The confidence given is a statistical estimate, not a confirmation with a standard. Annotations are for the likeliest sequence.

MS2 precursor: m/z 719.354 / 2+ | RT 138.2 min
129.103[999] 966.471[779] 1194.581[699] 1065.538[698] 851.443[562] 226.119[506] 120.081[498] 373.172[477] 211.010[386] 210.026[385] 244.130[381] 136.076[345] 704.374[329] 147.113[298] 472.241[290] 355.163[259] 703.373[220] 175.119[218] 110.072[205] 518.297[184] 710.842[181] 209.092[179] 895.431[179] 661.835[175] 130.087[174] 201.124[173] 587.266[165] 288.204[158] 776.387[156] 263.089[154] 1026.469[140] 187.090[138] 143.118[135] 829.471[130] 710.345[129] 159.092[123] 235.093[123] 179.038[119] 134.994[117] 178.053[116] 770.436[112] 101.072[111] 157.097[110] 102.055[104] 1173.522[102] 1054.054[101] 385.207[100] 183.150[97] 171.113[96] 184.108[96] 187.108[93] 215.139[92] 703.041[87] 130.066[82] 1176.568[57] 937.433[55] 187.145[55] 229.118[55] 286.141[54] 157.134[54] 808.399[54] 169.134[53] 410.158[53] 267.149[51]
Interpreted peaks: 175.119 y1+ +R, 288.204 y2+ +L, 518.297 y4+ +TE, 704.374 y5+ +W, 851.443 y6+ +F, 966.471 y7+ +D, 1065.538 y8+ +V, 1194.581 y9+ +E, 244.130 b2+ +DK, 373.172 b3+ +E, 472.241 b4+ +V, 587.266 b5+ +D, 1176.568 y9-H2O+, 226.119 b2-H2O+, 355.163 b3-H2O+, 710.345 prec-H2O++, 710.842 prec-NH3++, 201.124 int(EV-CO), 229.118 int(EV), 102.055 imm E, 120.081 imm F, 159.092 imm W
Putative peptide: DKEVDFWTELR [99%]
Modified residues: none
Calculated mass: 1436.6936 Da
Backbone bonds with an ion: 8 of 10
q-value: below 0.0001
From protein: Liver carboxylesterase 1 (Ces1, Q8VCC2)
Taxon: Mus musculus
Order not fixed by the main ion series: D1-K2, T8-E9

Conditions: Organism of origin: Mus musculus. Conditions of this sample: material: primary hepatocytes; genotype: liver-specific Cluh knockout. Protease for the digest: trypsin. Instrument: Q Exactive (fragmentation by HCD).